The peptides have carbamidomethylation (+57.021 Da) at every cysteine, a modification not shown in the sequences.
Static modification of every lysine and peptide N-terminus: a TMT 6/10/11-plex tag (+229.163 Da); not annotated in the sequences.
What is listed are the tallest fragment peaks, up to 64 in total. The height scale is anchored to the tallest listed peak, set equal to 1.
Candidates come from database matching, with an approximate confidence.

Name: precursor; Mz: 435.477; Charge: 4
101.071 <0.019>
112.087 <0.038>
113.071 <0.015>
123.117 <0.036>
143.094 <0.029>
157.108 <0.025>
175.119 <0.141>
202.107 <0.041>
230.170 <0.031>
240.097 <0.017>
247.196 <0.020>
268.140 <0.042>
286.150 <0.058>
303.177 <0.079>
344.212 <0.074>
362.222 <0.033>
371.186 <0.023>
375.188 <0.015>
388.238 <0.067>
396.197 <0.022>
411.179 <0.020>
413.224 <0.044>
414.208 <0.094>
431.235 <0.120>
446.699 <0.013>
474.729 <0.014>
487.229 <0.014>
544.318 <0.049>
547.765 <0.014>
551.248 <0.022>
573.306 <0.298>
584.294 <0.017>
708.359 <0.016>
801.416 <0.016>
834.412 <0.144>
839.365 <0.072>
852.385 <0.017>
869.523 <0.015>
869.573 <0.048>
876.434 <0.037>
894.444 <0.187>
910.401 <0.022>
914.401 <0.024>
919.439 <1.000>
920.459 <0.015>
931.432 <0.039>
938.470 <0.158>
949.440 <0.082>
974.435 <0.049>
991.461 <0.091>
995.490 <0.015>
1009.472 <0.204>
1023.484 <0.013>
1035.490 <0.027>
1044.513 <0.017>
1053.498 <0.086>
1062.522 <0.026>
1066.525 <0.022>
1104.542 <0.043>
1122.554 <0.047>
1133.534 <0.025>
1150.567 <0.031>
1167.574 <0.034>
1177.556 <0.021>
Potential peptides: {"DDLIDALATLQQR + a calcium ion in place of two protons (+37.947 Da) (site open)": 0.90}
Organism: Nematostella vectensis
Labelled peaks: 175.119 (y1) | 303.177 (y2) | 431.235 (y3) | 544.318 (y4) | 1053.498 (y9) | 573.306 (b3) | 839.365 (b5) | 910.401 (b6) | 1023.484 (b7) | 157.108 (y1-H2O) | 286.150 (y2-NH3) | 413.224 (y3-H2O) | 414.208 (y3-NH3) | 1035.490 (y9-H2O) | 1177.556 (b9-H2O) | 995.490 (a7) | 101.071 (imm Q) | 112.087 (imm R-NH3) | 230.170 (intact tag)

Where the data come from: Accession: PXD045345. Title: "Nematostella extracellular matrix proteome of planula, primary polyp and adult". Taxonomy: Nematostella vectensis. Conditions of this sample: material: decellularized mesoglea (extracellular matrix). Enzyme used for proteolysis: trypsin. Instrument of acquisition: Q Exactive.